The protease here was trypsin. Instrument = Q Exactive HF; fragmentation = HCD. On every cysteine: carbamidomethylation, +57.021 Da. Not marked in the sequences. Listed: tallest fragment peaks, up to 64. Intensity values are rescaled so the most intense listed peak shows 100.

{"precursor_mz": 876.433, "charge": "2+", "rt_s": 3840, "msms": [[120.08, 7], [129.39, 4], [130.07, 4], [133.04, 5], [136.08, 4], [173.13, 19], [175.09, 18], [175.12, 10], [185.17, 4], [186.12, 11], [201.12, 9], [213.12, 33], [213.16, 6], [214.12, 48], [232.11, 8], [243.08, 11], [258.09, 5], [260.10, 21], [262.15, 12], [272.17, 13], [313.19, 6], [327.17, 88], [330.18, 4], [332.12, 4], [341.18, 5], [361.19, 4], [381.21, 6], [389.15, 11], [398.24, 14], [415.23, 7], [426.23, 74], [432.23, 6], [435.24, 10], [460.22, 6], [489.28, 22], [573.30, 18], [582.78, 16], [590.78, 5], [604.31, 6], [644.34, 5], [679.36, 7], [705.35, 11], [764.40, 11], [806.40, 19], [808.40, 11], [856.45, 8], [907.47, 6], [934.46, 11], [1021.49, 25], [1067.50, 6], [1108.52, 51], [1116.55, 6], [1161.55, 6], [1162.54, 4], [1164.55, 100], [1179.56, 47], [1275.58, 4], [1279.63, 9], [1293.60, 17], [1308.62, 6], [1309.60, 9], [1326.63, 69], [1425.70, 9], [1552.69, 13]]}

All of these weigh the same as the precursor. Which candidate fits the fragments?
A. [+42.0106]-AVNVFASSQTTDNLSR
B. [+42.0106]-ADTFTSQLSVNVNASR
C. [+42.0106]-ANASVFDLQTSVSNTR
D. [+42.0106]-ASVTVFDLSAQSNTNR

Option A.

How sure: confident
Fragment ions: 120.08 is imm. F; 173.13 is internal-LS-CO; 175.12 is y1; 186.12 is internal-VN-CO; 201.12 is internal-LS; 213.12 is b2; 214.12 is internal-VN; 262.15 is y2; 313.19 is internal-VNV; 327.17 is b3; 361.19 is internal-NVF; 398.24 is a4; 426.23 is b4; 432.23 is internal-NVFA; 489.28 is y4; 573.30 is b5; 604.31 is y5; 644.34 is b6; 705.35 is y6; 806.40 is y7; 934.46 is y8; 1021.49 is y9; 1108.52 is y10; 1161.55 is y11-H2O; 1162.54 is y11-NH3; 1179.56 is y11; 1308.62 is y12-H2O; 1309.60 is y12-NH3; 1326.63 is y12; 1425.70 is y13